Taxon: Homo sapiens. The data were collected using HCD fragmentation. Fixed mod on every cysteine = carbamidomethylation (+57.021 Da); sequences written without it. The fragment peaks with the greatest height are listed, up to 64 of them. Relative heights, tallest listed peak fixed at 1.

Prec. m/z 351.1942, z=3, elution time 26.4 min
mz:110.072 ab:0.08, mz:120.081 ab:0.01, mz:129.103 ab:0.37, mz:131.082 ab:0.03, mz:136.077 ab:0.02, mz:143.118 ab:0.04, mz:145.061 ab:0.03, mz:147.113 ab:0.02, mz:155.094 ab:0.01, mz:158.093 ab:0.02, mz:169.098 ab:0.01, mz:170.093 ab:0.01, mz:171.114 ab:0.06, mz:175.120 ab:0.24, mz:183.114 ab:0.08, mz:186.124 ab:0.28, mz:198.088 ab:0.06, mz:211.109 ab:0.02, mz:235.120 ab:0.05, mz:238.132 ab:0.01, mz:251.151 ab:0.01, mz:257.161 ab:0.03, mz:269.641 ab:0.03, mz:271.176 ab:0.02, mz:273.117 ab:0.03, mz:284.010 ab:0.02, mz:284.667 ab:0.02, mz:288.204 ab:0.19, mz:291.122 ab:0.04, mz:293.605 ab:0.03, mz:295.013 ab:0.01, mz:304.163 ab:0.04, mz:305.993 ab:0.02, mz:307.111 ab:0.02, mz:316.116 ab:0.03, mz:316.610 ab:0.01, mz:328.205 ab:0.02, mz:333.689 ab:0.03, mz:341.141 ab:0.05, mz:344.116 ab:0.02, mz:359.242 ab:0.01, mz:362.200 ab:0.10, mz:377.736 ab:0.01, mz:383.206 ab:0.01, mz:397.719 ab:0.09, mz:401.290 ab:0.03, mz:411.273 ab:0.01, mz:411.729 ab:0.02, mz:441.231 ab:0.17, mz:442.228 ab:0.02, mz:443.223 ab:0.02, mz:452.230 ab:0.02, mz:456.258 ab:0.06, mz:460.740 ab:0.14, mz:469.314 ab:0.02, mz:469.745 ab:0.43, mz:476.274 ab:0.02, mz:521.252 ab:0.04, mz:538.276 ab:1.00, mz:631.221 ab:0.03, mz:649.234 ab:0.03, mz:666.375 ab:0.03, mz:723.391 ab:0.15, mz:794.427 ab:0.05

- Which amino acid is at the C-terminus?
  That is arginine (R).

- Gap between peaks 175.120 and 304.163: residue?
  They sit 129.043 apart, and that matches glutamate (E) (residue mass 129.043).

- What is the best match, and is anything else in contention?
  - IGSAGKPHER [very high, 99%]

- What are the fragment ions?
    110.07 imm(H)
  143.12 a2
  145.06 GS internal
  158.09 y1-NH3
  171.11 b2
  175.12 y1
  186.12 GK internal
  235.12 PH internal
  257.16 AGK internal
  269.64 y4^2
  304.16 y2
  333.69 y5^2
  362.20 y6^2
  397.72 y7^2
  441.23 y8^2
  460.74 y9-H2O^2
  469.75 y9^2
  521.25 y4-NH3
  538.28 y4
  666.38 y5
  723.39 y6
  794.43 y7

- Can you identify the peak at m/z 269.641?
  m/z 269.641 is y4^2: the last 4 residues (PHER), charge 2+.